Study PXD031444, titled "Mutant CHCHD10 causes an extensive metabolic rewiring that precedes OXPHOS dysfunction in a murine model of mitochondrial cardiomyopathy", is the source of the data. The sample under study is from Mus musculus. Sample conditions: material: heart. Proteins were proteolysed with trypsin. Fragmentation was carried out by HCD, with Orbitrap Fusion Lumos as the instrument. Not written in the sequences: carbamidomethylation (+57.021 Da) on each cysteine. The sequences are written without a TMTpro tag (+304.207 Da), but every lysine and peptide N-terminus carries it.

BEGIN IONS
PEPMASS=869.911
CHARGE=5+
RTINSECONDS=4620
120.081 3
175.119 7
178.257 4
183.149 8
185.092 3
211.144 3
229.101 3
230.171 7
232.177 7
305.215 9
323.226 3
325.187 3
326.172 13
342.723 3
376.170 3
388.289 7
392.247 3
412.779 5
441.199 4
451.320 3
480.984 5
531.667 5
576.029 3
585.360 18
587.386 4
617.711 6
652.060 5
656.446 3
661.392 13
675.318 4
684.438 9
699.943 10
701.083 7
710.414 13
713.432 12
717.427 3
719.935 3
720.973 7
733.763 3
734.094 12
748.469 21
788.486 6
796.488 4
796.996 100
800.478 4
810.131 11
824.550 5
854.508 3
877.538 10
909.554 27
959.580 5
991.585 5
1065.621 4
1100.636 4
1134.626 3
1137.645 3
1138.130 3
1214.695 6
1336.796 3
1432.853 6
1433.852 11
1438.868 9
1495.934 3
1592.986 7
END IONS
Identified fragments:
- 175.119: y1+
- 713.432: y6+
- 909.554: y8+
- 699.943: y10++
- 1495.934: y11+
- 748.469: y11++
- 1592.986: y12+
- 796.996: y12++
- 531.667: y12+++
- 854.508: y13++
- 959.580: y15++
- 392.247: b1+
- 824.550: b2+
- 412.779: b2++
- 720.973: b5++
- 480.984: b5+++
- 877.538: b8++
- 585.360: b8+++
- 617.711: b9+++
- 991.585: b10++
- 661.392: b10+++
- 710.414: b11+++
- 1100.636: b12++
- 734.094: b12+++
- 1214.695: b14++
- 810.131: b14+++
- 788.486: y12-NH3++
- 183.149: int(PI-CO)
- 185.092: int(PS)
- 211.144: int(PI)
- 229.101: int(PM)
- 325.187: int(PLN)
- 326.172: int(LDP)
- 376.170: int(PMF)
- 441.199: int(DPID)
- 587.386: int(PGK)
- 675.318: int(PMFALD)
- 684.438: int(PPGK)
- 120.081: imm F
- 305.215: cleaved tag
Top hit: SKPSKPSEPMFALDPIDPPGKPVPLNITR (confident, 99%)
Modifications: only the fixed ones
Chemical formula: C174[13C]28H330N40[15N]8O53S
Monoisotopic mass: 4344.5026 Da
Backbone bonds with an ion: 16 of 28
From protein: Titin (Ttn, A2ASS6)
Organism: Mus musculus
Precursor neutral mass: 4344.519 Da